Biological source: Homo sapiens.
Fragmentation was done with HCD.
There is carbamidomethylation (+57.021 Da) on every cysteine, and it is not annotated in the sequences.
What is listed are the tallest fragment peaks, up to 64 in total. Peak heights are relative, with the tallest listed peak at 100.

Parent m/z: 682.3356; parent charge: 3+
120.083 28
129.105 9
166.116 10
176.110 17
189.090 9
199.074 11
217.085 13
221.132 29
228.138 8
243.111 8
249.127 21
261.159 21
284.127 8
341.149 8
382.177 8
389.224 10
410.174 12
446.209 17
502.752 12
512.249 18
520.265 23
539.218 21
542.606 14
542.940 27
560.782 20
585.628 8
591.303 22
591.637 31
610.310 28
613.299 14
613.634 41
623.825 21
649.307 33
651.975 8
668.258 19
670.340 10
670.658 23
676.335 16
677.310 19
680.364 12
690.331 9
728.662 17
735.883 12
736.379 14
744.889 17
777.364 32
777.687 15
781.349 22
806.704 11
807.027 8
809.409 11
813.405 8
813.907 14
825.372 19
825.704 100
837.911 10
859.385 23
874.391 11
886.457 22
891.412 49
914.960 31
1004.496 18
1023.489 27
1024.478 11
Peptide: ESGPGEELKINQEMQN(+0.98)KI (about even) / ESGPGEELKINQEMQ(+0.98)NKI (less likely) / ESGPGEELKINQ(+0.98)EMQNKI (less likely)
The peaks do not settle the modification site.
Source protein: BBSome complex member BBS7 (BBS7, Q8IWZ6)
Position in protein: 325-342
Taxon: Homo sapiens
Peaks accounted for (first sequence):
891.41: y7
446.21: y7²⁺
623.83: y10²⁺
680.36: y11²⁺
744.89: y12²⁺
809.41: y13²⁺
837.91: y14²⁺
886.46: y15²⁺
591.30: y15³⁺
914.96: y16²⁺
610.31: y16³⁺
217.09: b2
874.39: y7-NH3
735.88: y12-H2O²⁺
736.38: y12-NH3²⁺
199.07: b2-H2O
410.17: b5-H2O
539.22: b6-H2O
668.26: b7-H2O
781.35: b8-H2O
1023.49: b10-NH3
512.25: b10-NH3²⁺
189.09: a2
676.34: precursor-H2O³⁺
591.64: y15³⁺ M+1